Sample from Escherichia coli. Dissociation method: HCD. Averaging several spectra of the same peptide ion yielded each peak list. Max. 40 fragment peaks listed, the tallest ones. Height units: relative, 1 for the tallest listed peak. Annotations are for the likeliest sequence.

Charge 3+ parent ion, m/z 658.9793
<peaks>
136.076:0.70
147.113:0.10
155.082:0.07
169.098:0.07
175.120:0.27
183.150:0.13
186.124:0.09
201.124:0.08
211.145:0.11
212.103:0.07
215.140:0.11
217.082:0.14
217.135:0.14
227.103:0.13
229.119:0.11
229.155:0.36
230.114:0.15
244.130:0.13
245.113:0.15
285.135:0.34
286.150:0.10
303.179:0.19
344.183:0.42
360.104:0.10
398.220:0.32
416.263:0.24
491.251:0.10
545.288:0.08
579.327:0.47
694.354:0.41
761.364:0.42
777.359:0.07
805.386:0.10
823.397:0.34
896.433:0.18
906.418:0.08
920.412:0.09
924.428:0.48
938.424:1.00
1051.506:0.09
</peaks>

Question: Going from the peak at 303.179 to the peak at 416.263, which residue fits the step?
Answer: It works out to 113.084, which fits leucine or isoleucine (L/I) (residue mass 113.084).

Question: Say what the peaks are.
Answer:
136.076	Y immonium
175.120	y1
201.124	int. ID-CO
217.082	int. TD
229.119	int. ID
285.135	b2
286.150	y2-NH3
303.179	y2
360.104	int. DED
398.220	b3
416.263	y3
545.288	b4
579.327	y4
694.354	y5
761.364	b6
805.386	y6-H2O
823.397	y6
896.433	a7
906.418	b7-H2O
920.412	y7-H2O
924.428	b7
938.424	y7
1051.506	y8

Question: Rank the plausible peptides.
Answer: FHLFTDYIDEDYLQR
P(correct): 0.99
Alternatives: none found

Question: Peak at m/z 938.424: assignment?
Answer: The ion at m/z 938.424 is y7, corresponding to the last 7 residues (DEDYLQR), charge 1+.

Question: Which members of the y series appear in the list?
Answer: y1, y2, y3, y4, y5, y6, y7 and y8.

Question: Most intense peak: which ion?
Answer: m/z 938.424 represents y7, namely the last 7 residues (DEDYLQR), charge 1+.